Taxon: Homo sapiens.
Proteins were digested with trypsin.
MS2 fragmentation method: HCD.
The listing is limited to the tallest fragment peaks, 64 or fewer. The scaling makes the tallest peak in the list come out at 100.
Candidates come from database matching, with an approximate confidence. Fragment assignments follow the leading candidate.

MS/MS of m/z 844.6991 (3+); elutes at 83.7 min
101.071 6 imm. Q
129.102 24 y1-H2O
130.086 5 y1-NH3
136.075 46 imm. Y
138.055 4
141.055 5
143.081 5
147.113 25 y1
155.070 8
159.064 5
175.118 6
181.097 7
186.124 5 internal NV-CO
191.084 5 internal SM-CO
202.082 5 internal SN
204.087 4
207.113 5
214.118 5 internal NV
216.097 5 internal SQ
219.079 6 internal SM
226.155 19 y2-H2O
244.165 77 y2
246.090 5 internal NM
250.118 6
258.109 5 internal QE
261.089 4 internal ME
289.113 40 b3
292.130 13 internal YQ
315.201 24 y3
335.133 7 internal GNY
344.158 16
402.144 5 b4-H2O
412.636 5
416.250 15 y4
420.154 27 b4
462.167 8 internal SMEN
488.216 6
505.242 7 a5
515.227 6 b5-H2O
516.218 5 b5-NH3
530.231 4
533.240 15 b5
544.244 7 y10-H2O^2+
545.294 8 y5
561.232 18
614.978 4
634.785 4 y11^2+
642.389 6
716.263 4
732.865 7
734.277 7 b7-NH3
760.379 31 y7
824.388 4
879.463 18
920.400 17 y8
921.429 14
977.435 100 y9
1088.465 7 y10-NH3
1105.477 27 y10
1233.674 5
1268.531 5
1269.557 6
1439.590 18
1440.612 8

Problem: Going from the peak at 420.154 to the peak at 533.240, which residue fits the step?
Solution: Peak-to-peak difference 113.086; matches leucine or isoleucine (L/I), residue mass 113.084.

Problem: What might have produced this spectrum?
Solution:
1. SSNMLSMENVGNYQGC[Carbamidomethyl]SQETAPK - firm, 99%